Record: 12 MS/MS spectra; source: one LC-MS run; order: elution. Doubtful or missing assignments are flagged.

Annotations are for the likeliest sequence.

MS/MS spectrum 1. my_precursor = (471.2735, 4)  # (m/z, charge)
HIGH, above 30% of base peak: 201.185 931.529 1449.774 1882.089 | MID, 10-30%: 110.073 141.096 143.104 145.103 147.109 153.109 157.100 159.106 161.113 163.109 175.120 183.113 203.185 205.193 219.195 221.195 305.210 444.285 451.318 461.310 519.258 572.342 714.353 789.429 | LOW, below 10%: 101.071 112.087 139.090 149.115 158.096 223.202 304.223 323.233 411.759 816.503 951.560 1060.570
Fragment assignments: 101.071 imm. Q, 112.087 imm. R-NH3, 305.210 cleaved tag, 411.759 y(4)++, 451.318 y(1), 461.310 b(1), 572.342 b(2)-NH3, 816.503 b(4), 931.529 b(5), 951.560 y(5), 1060.570 b(6)
Interpretation: [+304.2054]-RQVQDESQRK[+304.2054] [99%]
PTMs: an iTRAQ 8-plex tag on the N-terminus and an iTRAQ 8-plex tag on K10
Bonds covered: 5 of 9
Organism: Homo sapiens

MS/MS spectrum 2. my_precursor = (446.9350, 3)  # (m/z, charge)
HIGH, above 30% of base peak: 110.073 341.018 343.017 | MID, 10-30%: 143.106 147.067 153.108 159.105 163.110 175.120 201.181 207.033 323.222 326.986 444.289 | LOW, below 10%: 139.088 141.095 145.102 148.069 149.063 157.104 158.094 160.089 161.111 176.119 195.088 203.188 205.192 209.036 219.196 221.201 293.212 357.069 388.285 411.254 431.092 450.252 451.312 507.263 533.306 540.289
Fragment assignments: 110.073 imm. H, 158.094 y(1)-NH3, 175.120 y(1), 411.254 y(3), 533.306 b(6)++, 540.289 y(4)
Interpretation: [+304.2054]-RPLQEHVR [99%]
PTMs: an iTRAQ 8-plex tag on the N-terminus
Bonds covered: 4 of 7
Organism: Homo sapiens

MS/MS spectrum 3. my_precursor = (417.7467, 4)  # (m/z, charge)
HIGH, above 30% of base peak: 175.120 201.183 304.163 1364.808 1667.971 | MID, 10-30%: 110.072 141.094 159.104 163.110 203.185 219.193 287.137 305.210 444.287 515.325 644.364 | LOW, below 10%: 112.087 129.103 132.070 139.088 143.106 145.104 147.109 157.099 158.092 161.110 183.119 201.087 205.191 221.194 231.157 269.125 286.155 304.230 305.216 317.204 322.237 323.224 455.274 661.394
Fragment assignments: 112.087 imm. R-NH3, 158.092 y(1)-NH3, 175.120 y(1), 201.087 internal-AE, 231.157 b(1)++, 286.155 y(2)-H2O, 287.137 y(2)-NH3, 304.163 y(2), 515.325 b(2)-NH3, 644.364 b(3)-NH3, 661.394 b(3), 1364.808 b(7), 1667.971 parent
Interpretation: [+304.2054]-RAEVGK[+304.2054]DER [99%]
PTMs: an iTRAQ 8-plex tag on the N-terminus and an iTRAQ 8-plex tag on K6
Bonds covered: 4 of 8
Organism: Homo sapiens

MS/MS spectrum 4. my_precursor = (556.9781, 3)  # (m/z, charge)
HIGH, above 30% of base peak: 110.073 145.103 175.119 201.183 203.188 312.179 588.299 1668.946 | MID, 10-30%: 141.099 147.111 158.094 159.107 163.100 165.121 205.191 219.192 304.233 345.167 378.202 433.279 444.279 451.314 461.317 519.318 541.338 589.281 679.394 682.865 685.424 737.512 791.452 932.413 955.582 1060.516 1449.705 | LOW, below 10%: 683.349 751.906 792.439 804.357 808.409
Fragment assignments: 110.073 imm. H, 158.094 y(1)-NH3, 175.119 y(1), 312.179 y(2), 588.299 y(4), 679.394 b(6)++, 737.512 b(1), 804.357 y(6), 932.413 y(7)
Interpretation: [+304.2054]-K[+304.2054]QTDFEHR [98%]
PTMs: an iTRAQ 8-plex tag on the N-terminus and an iTRAQ 8-plex tag on K1
Bonds covered: 5 of 7
Organism: Homo sapiens

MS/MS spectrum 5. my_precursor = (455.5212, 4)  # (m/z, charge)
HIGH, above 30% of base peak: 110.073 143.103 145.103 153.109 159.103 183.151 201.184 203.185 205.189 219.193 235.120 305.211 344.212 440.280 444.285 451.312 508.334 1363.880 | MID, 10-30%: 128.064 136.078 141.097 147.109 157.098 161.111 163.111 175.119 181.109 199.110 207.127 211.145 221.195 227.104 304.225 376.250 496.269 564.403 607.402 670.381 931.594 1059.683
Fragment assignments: 175.119 y(1), 305.211 cleaved tag, 344.212 y(7)++, 670.381 y(7)-NH3
Interpretation: [+304.2054]-ISSADQIIAALAVSR [60%]; alternatively none of these [40%]

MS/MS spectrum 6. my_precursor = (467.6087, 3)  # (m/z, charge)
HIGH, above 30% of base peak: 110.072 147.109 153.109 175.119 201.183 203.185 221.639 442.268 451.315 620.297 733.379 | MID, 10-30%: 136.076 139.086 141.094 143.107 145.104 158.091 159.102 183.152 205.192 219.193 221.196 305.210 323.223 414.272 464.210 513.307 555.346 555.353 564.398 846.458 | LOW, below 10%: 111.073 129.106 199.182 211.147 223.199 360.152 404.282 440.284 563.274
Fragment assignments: 110.072 imm. H, 158.091 y(1)-NH3, 175.119 y(1), 221.639 b(1)++, 305.210 cleaved tag, 360.152 y(3)-NH3, 414.272 a(1), 442.268 b(1), 464.210 y(4), 555.353 b(2), 563.274 y(5), 620.297 y(6), 733.379 y(7), 846.458 y(8)
Interpretation: [+304.2054]-HLLIGVSSDR [99%]
PTMs: an iTRAQ 8-plex tag on the N-terminus
Bonds covered: 7 of 9
Organism: Homo sapiens

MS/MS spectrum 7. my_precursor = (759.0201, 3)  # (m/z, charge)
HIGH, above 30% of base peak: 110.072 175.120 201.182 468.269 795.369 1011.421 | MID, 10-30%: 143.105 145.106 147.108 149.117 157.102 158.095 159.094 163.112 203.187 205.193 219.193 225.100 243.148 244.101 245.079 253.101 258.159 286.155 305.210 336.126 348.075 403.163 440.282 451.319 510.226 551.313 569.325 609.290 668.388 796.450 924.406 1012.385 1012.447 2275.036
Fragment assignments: 110.072 imm. H, 158.095 y(1)-NH3, 159.094 imm. W, 175.120 y(1), 225.100 internal-SH, 245.079 internal-DE, 258.159 internal-WV-CO, 286.155 internal-WV, 403.163 internal-SEW, 440.282 a(1), 468.269 b(1), 510.226 y(4), 551.313 b(2)-H2O, 569.325 b(2), 609.290 y(5), 668.388 b(3), 795.369 y(6), 796.450 b(4), 924.406 y(7), 1011.421 y(8), 2275.036 parent
Interpretation: [+304.2054]-YTVQDESHSEWVSC[+45.9877]VR [99%]
PTMs: an iTRAQ 8-plex tag on the N-terminus and methylthio (MMTS) blocking on C14
Bonds covered: 10 of 15
Organism: Homo sapiens

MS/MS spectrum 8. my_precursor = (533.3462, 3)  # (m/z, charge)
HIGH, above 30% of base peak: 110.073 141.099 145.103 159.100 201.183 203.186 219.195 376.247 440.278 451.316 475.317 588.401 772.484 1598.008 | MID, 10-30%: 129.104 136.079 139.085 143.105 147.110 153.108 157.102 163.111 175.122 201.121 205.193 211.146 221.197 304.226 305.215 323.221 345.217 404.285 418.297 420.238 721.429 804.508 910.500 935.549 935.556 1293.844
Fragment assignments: 305.215 cleaved tag, 345.217 b(3)++, 418.297 b(1), 451.316 y(1), 935.556 b(5)
Interpretation: [+304.2054]-LRDFVLVK[+304.2054] [90%]
PTMs: an iTRAQ 8-plex tag on the N-terminus and an iTRAQ 8-plex tag on K8
Bonds covered: 4 of 7
Organism: Homo sapiens

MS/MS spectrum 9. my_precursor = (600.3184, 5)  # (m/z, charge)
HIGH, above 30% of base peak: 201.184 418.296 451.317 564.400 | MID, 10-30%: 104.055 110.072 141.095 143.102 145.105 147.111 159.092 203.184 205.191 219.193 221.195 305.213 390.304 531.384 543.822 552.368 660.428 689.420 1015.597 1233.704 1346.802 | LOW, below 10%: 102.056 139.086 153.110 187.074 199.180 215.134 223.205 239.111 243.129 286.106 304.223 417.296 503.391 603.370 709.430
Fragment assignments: 102.056 imm. E, 104.055 imm. M, 110.072 imm. H, 187.074 internal-EG, 305.213 cleaved tag, 390.304 a(1), 418.296 b(1), 451.317 y(1), 503.391 a(2), 531.384 b(2), 552.368 y(2), 660.428 b(3), 689.420 y(3)
Interpretation: [+304.2054]-LLEGEESRLESGMQNMSIHTK[+304.2054] [90%]
PTMs: an iTRAQ 8-plex tag on the N-terminus and an iTRAQ 8-plex tag on K21
Bonds covered: 6 of 20
Organism: Homo sapiens

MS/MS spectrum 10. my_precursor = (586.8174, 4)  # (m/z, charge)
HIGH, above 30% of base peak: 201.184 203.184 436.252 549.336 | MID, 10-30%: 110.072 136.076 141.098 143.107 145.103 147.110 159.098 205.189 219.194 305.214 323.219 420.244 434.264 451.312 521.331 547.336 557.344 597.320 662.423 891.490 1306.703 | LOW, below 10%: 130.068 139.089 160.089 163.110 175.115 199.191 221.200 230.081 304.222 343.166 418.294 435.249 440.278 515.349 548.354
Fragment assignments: 305.214 cleaved tag, 436.252 b(1), 451.312 y(1), 549.336 b(2), 597.320 y(7)++, 662.423 b(3), 891.490 b(5), 1306.703 y(8)
Interpretation: [+304.2054]-MLLNDFLNDQNRDK[+304.2054] [99%]
PTMs: an iTRAQ 8-plex tag on the N-terminus and an iTRAQ 8-plex tag on K14
Bonds covered: 7 of 13
Organism: Homo sapiens

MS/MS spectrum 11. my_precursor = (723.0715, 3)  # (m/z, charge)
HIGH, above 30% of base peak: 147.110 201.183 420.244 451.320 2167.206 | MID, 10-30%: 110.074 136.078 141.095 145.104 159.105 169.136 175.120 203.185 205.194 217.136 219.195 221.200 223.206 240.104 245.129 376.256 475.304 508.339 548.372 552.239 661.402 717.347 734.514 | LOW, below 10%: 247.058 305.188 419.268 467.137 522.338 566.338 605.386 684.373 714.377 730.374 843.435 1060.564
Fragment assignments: 136.078 imm. Y, 420.244 b(1), 451.320 y(1), 508.339 y(2), 717.347 b(9)++, 730.374 b(3), 734.514 y(4), 2167.206 parent
Interpretation: [+304.2054]-DYFLFRDGDILGK[+304.2054] [90%]
PTMs: an iTRAQ 8-plex tag on the N-terminus and an iTRAQ 8-plex tag on K13
Bonds covered: 5 of 12
Organism: Homo sapiens

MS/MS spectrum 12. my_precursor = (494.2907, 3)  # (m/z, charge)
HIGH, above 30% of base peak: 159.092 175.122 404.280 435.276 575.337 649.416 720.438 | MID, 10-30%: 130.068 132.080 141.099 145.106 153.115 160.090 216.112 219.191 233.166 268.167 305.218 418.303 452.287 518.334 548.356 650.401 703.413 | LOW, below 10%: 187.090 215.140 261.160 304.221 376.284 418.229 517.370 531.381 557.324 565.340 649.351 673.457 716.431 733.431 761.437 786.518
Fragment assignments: 159.092 imm. W, 175.122 y(1), 215.140 internal-TL, 233.166 internal-LF-CO, 261.160 internal-LF, 305.218 cleaved tag, 376.284 a(1), 404.280 b(1), 435.276 y(3), 518.334 b(2), 548.356 y(4), 557.324 b(3)-H2O, 575.337 b(3), 649.416 y(5), 703.413 y(6)-NH3, 720.438 y(6), 761.437 b(4)
Interpretation: [+304.2054]-VNGWATLFLR [99%]
PTMs: an iTRAQ 8-plex tag on the N-terminus
Bonds covered: 8 of 9
Organism: Homo sapiens

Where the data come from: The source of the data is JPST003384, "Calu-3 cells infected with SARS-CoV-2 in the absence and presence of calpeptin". Sample: Homo sapiens. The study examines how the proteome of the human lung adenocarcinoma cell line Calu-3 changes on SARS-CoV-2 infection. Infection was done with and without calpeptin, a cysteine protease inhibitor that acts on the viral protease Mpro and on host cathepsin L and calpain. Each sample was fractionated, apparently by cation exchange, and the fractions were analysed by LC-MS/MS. Sample details: strain: Calu-3; material: cells. Proteins were digested with trypsin. Which instrument? TripleTOF 5600.